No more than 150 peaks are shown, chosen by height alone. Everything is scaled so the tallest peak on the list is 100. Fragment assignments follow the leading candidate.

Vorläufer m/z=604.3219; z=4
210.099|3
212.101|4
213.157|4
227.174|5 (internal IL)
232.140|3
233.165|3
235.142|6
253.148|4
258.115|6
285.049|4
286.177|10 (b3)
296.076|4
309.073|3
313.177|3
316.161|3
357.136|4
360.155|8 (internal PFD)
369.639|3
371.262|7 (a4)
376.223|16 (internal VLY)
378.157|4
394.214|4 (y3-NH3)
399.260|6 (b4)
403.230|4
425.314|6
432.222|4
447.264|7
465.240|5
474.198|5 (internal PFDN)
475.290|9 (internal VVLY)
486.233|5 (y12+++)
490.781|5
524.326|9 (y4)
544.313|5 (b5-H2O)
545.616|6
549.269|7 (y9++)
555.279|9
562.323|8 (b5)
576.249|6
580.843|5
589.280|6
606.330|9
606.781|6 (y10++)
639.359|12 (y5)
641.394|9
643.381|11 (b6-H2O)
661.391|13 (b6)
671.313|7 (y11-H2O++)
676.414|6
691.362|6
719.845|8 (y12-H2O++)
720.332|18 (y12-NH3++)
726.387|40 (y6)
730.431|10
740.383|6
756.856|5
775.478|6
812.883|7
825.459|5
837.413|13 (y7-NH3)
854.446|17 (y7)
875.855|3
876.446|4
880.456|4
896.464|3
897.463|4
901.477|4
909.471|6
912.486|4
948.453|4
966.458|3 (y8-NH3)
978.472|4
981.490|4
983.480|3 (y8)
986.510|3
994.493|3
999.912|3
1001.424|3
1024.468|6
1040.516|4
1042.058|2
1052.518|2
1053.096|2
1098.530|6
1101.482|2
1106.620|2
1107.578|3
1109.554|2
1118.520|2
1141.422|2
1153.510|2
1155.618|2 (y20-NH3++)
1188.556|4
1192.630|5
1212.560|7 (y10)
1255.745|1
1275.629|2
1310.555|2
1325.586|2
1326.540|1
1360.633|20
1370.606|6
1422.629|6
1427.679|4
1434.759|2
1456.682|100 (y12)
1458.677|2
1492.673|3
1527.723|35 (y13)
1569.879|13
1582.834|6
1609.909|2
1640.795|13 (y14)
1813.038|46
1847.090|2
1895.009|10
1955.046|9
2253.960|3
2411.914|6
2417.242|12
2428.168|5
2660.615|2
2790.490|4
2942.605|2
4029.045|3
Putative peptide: SVVLYVILAPFDNEQSDLVHR [near certain, 99%]
Modified residues: none; Backbone bonds with an ion: 14 of 20; Observed mass: 2413.258 Da

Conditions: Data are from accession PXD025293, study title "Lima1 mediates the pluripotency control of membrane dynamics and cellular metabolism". Material from Mus musculus was analysed. Sample conditions: treatment: proximity-dependent biotinylation of Lima1 interactors; extract: anti-biotin antibody enrichment of biotinylated peptides. The enzyme used for digestion was trypsin. Which instrument? timsTOF Pro. Processing: isotope clusters collapsed and converted to charge 1; other peaks left as measured.